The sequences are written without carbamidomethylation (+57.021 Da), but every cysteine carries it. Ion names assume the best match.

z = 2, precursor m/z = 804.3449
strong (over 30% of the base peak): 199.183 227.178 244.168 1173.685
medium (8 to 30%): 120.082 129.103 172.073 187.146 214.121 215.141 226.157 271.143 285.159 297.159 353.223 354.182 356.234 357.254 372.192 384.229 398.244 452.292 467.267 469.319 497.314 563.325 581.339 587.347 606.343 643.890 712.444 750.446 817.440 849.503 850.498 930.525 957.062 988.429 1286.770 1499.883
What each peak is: 988.429: y7, 120.082: imm. F
Top hit: FDDEIYENFMER
Conf.: weak, 60%
Other candidates: another sequence or form, weak, 40%
Observed mass: 1606.675 Da

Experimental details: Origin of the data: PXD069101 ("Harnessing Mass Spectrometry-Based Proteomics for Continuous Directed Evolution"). The sample is from Saccharomyces cerevisiae. Conditions of this sample: method: nano C18 LC, Orbitrap Fusion DDA, label-free. Proteolytic enzyme: trypsin. Acquired with HCD fragmentation.